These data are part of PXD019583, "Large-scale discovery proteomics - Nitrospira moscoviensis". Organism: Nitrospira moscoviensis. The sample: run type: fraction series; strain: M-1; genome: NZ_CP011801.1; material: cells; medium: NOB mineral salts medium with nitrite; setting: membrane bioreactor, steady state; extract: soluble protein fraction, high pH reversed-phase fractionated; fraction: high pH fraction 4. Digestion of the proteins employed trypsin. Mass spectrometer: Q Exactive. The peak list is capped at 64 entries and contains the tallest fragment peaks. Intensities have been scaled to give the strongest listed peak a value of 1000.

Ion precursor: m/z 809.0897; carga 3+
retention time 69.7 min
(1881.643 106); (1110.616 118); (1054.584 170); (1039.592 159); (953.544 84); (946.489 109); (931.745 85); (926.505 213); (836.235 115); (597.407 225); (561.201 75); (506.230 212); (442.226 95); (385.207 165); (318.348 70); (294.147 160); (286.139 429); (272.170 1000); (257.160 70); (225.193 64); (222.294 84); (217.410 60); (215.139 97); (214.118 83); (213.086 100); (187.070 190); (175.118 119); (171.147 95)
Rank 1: GEVVIGVGAPDEALTAAQLKPDM(ox)K
Probability: 90%
PTMs: oxidation on M23
Chemical formula: C105H177N27O36S
Backbone bonds with an ion: 6 of 23
Protein's organism: Nitrospira moscoviensis
Peak identities: 294.147 = y2+, 506.230 = y4+, 946.489 = y8+, 187.070 = b2+, 286.139 = b3+, 385.207 = b4+, 442.226 = y4-CH4SO+, 953.544 = y9-CH4SO+, 1054.584 = y10-CH4SO+, 214.118 = int. GVG